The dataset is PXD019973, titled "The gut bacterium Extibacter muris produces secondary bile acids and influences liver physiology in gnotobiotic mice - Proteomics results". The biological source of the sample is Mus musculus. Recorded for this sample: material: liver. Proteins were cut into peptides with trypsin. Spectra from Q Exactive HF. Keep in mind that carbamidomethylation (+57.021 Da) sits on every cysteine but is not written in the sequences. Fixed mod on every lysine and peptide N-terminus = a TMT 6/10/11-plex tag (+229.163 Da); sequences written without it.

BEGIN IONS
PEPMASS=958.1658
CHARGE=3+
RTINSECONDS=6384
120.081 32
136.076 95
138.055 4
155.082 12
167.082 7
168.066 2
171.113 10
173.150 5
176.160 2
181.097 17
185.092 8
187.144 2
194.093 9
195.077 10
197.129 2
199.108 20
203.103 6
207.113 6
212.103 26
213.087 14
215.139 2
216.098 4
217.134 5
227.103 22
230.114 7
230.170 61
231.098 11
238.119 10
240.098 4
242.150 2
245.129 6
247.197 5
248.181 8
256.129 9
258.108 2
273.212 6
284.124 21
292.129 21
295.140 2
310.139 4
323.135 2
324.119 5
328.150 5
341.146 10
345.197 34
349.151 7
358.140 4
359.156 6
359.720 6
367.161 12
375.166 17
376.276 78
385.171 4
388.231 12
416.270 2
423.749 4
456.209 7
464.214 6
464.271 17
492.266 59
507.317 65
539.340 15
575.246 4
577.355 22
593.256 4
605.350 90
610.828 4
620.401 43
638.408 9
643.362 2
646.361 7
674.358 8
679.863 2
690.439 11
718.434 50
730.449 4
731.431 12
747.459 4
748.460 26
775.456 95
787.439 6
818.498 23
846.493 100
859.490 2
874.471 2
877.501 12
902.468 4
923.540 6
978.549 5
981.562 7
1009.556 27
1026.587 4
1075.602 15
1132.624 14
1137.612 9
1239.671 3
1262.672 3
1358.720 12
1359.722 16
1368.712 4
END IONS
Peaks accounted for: 120.081 immonium F, 136.076 immonium Y, 155.082 internal GP, 171.113 internal LG, 181.097 internal PT-H2O, 199.108 internal PT, 203.103 internal TE-CO, 212.103 internal QT-H2O, 213.087 internal TE-H2O, 217.134 internal FP-CO, 227.103 internal PE, 230.114 internal QT, 230.170 whole tag, 231.098 internal TE, 238.119 internal GPT-H2O, 240.098 internal EQ-H2O, 242.150 internal QL, 245.129 internal FP, 256.129 internal GPT, 258.108 internal EQ, 284.124 internal PEG, 292.129 internal YQ, 310.139 internal PTE-H2O, 328.150 internal PTE, 341.146 internal QTE-H2O, 345.197 b1, 359.156 internal QTE, 376.276 y1, 385.171 internal EGPT, 456.209 internal PTEQ, 464.214 internal AYQT, 464.271 a2, 492.266 b2, 507.317 y2, 577.355 a3, 605.350 b3, 620.401 y3, 679.863 y10^2, 690.439 a4, 718.434 b4, 730.449 y4-H2O, 731.431 y4-NH3, 747.459 a5, 748.460 y4, 775.456 b5, 818.498 a6, 846.493 b6, 859.490 y5-H2O, 877.501 y5, 978.549 y6, 981.562 a7, 1009.556 b7, 1075.602 y7, 1132.624 y8, 1137.612 b8, 1358.720 y10, 1359.722 y10+i
Candidates, best first:
  DFLLGAYQTEFPEGPTEQLMK (prob. 0.99)
Modifications: only the fixed ones
Molecular formula: C126[13C]8H204N26[15N]2O39S
Precursor error: -0.5 ppm
Matched intensity: 84%
Backbone bonds with an ion: 17 of 20
Protein's organism: Mus musculus
Stretches of unproven order: T9-F11, P12-E13